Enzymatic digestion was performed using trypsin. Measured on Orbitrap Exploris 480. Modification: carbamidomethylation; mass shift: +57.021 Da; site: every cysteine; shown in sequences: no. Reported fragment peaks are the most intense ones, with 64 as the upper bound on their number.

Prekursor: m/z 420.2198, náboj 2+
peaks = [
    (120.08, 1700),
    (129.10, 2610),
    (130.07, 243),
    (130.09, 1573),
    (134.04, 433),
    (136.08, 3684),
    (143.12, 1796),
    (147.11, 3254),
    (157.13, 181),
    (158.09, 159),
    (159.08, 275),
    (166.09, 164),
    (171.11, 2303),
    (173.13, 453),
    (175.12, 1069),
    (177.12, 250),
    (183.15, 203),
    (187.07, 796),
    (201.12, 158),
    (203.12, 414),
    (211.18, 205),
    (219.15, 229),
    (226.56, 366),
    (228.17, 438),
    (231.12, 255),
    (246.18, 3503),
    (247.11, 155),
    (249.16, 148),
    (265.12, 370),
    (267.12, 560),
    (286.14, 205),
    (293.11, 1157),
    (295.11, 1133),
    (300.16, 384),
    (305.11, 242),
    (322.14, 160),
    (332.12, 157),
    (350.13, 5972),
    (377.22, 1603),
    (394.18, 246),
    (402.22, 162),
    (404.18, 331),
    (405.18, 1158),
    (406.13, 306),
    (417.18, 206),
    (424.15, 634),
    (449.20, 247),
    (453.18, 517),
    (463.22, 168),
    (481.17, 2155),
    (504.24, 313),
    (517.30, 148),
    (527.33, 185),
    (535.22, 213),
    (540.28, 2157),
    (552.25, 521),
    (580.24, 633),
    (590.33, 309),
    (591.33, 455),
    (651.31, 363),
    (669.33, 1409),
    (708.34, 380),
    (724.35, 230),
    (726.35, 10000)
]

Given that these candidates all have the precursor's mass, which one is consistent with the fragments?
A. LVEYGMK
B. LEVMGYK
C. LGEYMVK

It is C, LGEYMVK. Count the b and y ions that match: 2 for A, 2 for B and 9 for C.

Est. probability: 99%
Fragment assignments:
129.10: y1-H2O
130.09: y1-NH3
136.08: immonium Y
143.12: a2
147.11: y1
159.08: int(GE-CO)
171.11: b2
187.07: int(GE)
203.12: int(MV-CO)
228.17: y2-H2O
231.12: int(MV)
246.18: y2
265.12: int(EY-CO)
267.12: int(YM-CO)
293.11: int(EY)
295.11: int(YM)
300.16: b3
350.13: int(GEY)
377.22: y3
394.18: int(YMV)
424.15: int(EYM)
463.22: b4
481.17: int(GEYM)
540.28: y4
651.31: y5-H2O
669.33: y5
708.34: y6-H2O
726.35: y6